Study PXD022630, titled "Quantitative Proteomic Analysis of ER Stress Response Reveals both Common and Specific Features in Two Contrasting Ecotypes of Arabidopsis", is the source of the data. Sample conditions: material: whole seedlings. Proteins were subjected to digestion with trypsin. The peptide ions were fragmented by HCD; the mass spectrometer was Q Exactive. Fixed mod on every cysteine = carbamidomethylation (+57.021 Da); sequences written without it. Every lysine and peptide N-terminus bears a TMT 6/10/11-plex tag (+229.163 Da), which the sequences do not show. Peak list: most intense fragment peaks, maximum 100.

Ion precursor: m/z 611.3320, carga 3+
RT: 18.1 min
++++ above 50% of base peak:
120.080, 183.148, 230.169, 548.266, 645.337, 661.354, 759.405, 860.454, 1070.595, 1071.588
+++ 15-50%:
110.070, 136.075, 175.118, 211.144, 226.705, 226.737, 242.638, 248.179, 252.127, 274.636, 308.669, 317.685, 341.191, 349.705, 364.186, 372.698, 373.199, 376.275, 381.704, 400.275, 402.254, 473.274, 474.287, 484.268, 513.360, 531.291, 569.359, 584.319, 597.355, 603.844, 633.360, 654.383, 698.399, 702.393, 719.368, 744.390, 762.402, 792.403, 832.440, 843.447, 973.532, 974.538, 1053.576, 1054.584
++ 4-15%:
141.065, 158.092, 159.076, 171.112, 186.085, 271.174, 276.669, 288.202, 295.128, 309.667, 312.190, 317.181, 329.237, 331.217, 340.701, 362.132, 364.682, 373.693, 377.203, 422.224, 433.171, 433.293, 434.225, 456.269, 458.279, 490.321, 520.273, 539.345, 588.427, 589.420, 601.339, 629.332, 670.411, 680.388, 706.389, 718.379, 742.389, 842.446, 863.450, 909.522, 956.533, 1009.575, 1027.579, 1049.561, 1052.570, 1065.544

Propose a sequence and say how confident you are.
  M[Oxidation]GNITPLTGTQGQIR | 99%

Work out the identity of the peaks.
158.092,y1-NH3
175.118,y1
230.169,whole tag
271.174,y2-NH3
288.202,y2
312.190,internal ITP
377.203,b1
422.224,y8-NH3(2+)
434.225,b2
473.274,y4
484.268,b3-CH4SO
520.273,a3
548.266,b3
584.319,y5-NH3
597.355,b4-CH4SO
601.339,y5
633.360,a4
661.354,b4
698.399,b5-CH4SO
702.393,y6
742.389,y7-NH3
744.390,b5-H2O
759.405,y7
762.402,b5
860.454,y8
973.532,y9
1009.575,b8-CH4SO
1052.570,y10-H2O
1053.576,y10-NH3
1054.584,y10-NH3 M+1
1070.595,y10

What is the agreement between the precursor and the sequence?
Calculation gives m/z 611.3348, hence an error of -4.5 ppm.

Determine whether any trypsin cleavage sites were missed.
No missed cleavages.